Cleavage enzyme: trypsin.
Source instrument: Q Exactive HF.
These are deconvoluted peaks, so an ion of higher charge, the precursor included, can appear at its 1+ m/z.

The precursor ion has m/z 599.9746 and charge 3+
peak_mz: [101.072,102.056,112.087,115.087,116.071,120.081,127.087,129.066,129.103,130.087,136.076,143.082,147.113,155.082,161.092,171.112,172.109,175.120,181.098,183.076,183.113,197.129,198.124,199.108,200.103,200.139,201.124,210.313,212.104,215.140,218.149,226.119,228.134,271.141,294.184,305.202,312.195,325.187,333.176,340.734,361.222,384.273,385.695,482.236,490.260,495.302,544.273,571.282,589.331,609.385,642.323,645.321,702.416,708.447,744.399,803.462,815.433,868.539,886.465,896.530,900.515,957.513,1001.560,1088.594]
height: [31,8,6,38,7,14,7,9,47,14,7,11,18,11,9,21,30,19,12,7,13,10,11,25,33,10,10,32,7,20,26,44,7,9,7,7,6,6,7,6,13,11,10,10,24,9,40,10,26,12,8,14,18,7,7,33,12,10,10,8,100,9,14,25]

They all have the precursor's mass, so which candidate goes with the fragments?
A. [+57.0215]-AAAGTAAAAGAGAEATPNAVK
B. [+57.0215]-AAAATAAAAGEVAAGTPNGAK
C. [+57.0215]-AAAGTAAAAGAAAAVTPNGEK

The answer is [+57.0215]-AAAGTAAAAGAAAAVTPNGEK, option C.

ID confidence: 85%
Annotation: 101.072 (a1), 102.056 (imm. E), 129.066 (b1), 129.103 (y1-H2O), 130.087 (y1-NH3), 147.113 (y1), 172.109 (a2), 200.103 (b2), 271.141 (b3), 333.176 (y3), 482.236 (b6-H2O), 544.273 (y5), 571.282 (b7), 642.323 (b8), 645.321 (y6), 744.399 (y7), 815.433 (y8), 886.465 (y9), 957.513 (y10)